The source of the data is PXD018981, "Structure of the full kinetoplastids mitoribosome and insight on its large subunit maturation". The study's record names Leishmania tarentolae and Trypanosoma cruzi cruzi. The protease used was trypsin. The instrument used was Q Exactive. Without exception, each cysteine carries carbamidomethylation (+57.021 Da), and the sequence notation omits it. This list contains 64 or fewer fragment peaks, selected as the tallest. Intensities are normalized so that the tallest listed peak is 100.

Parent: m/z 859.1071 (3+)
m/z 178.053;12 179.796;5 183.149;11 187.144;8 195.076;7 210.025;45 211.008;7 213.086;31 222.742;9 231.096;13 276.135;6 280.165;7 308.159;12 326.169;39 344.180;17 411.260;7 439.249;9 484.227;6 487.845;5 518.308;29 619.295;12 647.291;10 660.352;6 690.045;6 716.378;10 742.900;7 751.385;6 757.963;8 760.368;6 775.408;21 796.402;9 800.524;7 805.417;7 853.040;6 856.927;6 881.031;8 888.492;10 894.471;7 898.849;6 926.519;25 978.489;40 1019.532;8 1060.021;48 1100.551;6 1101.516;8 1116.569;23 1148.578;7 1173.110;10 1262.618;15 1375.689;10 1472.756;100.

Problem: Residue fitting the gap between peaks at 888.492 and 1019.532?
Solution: The step is 131.040; methionine (M) has residue mass 131.040 and matches it.

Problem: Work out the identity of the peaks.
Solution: y4 at 518.308 | y6 at 775.408 | y7 at 888.492 | y8 at 1019.532 | y9 at 1148.578 | y10 at 1262.618 | y11 at 1375.689 | y12 at 1472.756 | y13²⁺ at 805.417 | y16²⁺ at 978.489 | y17²⁺ at 1060.021 | y18²⁺ at 1116.569 | y19²⁺ at 1173.110 | b2 at 231.096 | b3 at 344.180 | y13-H2O²⁺ at 796.402 | b2-H2O at 213.086 | b3-H2O at 326.169 | b4-H2O at 439.249 | FQ internal at 276.135 | FQAH internal at 484.227

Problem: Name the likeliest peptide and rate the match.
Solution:
1. ETLLYFQAHPINEMIQEPFVR (confidence 0.99)

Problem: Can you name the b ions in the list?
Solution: b2 and b3.